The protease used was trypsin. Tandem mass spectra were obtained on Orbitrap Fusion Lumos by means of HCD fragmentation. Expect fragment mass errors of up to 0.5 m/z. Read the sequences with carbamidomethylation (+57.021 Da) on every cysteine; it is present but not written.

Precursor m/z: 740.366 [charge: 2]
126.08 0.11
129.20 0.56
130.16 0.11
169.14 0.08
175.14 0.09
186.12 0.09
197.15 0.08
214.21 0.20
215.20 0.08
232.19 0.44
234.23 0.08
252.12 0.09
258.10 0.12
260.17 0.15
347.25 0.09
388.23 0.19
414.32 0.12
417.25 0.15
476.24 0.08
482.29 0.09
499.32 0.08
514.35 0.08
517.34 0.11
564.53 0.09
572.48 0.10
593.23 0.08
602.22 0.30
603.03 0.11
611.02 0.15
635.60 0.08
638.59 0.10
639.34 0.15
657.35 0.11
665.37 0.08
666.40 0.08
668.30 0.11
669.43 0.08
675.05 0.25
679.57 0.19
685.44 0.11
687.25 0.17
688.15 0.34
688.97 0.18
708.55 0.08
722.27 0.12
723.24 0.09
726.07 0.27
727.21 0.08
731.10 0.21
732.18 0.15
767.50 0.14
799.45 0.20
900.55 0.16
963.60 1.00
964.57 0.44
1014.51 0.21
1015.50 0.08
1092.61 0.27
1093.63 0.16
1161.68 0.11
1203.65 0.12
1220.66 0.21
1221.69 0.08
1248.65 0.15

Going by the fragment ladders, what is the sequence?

Precursor m/z 740.366, charge 2+, neutral mass 1478.717 Da.

Stepping through the y ions from the C-terminus, beginning from water plus a proton (19.018):
y1 175.14: +156.12 = R
y3 347.25: +172.11 = maybe A + T, or D + G; order not shown
y4 476.24: +128.99 = E
y5 639.34: +163.10 = Y
y6 767.50: +128.16 = K/Q
y8 963.60: +196.10 = maybe P + V; order not shown
y9 1092.61: +129.01 = E
y10 1220.66: +128.05 = K/Q
Going from the last y ion to the whole peptide (MH+): 259.06 = maybe C(+57.02) + V, or K/Q + M; order not shown

b ions read from the N-terminal end; the starting point is a proton (1.007):
b2 260.17: +259.16 = maybe C(+57.02) + V, or K/Q + M; order not shown
b3 388.23: +128.06 = K/Q
b4 517.34: +129.11 = E
b? 1248.65: +731.31 = an open gap
Interval from the last b ion to the full peptide (MH+ less H2O): 213.06 = maybe G + R, or N + V; order not shown

b 1248.65 plus y 347.25 differs from the neutral mass plus two protons by 115.17 = D
b 1248.65 plus y 175.14 differs from the neutral mass plus two protons by 56.94 = G

Combined: <gap 259.16>(K/Q)E<gap 196.10>(K/Q)YEDGR. These steps give only the mass of each gap.

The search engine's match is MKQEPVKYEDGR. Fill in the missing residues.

259.16: MK, 259.135 by calculation
196.10: PV, 196.121 by calculation
The peptide's calculated mass is 1478.719 Da.

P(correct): 0.99
Peak annotations:
y8 963.60
y2 or a2 232.19
y8 iso1 964.57
y9 1092.61
y11^2+ 675.05
y10 1220.66
y2-18 214.21
b3 388.23
y9 iso1 1093.63
y5 639.34
y10^2+ 611.02
b10 1248.65
b2 260.17
y6 767.50
y10-17 1203.65
b4 517.34
a6 685.44
y8^2+ 482.29
y1 175.14
y3 347.25
y4 476.24
y10 iso1 1221.69
b4-18 499.32